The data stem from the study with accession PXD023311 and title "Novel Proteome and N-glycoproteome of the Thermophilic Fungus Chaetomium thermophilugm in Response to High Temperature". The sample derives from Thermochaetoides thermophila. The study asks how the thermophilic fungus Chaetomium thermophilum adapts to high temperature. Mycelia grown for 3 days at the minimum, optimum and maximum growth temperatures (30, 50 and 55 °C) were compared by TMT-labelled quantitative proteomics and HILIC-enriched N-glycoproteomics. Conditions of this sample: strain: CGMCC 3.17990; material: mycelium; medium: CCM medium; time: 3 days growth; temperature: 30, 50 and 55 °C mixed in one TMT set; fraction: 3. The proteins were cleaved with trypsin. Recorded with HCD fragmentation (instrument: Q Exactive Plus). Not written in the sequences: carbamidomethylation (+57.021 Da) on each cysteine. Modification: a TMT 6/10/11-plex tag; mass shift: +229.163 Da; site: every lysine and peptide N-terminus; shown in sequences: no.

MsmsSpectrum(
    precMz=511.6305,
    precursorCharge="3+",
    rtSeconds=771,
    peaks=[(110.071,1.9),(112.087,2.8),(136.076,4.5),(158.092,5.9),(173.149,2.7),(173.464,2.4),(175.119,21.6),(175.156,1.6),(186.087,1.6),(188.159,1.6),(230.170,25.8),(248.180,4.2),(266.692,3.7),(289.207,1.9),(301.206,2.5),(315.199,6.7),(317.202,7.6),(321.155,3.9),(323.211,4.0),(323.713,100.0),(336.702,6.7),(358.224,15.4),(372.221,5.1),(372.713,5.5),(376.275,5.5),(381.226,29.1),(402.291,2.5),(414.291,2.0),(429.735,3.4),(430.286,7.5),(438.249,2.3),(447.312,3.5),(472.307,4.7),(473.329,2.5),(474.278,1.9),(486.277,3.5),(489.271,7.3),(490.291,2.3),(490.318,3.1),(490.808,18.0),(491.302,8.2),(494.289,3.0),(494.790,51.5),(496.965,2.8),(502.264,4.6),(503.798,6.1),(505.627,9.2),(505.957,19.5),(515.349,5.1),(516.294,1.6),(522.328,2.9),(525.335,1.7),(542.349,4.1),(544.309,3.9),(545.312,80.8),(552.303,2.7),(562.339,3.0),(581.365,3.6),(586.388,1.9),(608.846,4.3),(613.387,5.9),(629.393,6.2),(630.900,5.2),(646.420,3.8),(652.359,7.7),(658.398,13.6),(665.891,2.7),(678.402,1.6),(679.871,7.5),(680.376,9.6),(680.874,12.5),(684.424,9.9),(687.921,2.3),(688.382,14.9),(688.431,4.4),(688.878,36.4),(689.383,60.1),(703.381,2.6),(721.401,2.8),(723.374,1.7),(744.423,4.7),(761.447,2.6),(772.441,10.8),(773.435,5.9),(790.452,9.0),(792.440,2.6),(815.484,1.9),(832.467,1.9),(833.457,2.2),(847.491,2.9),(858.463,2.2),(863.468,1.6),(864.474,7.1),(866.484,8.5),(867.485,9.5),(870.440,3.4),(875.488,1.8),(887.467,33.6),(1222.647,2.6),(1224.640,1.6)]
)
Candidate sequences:
#1 SLDINN[Deamidated]NKR 99%
Elemental formula: C59[13C]8H115N17[15N]2O21
Bonds covered: 8 of 8
Protein's organism: Chaetomium thermophilum
Precursor neutral mass: 1531.870 Da
Assigned peaks: imm(R-NH3) = 112.087, y1-NH3 = 158.092, y1 = 175.119, cleaved tag = 230.170, y2(2+) = 266.692, a1 = 289.207, y3-NH3(2+) = 315.199, b1 = 317.202, y3(2+) = 323.713, y4-NH3(2+) = 372.713, y4(2+) = 381.226, a2 = 402.291, y5-NH3(2+) = 429.735, b2 = 430.286, y5(2+) = 438.249, internal NK = 472.307, y6-NH3(2+) = 486.277, y6(2+) = 494.790, precursor-H2O(3+) = 505.627, precursor-NH3(3+) = 505.957, y2-NH3 = 515.349, b3 = 545.312, y7(2+) = 552.303, y8(2+) = 608.846, y3-NH3 = 629.393, y3 = 646.420, b4 = 658.398, y4-NH3 = 744.423, y4 = 761.447, b5 = 772.441, y5-NH3 = 858.463, b6-NH3 = 870.440, y5 = 875.488, b6 = 887.467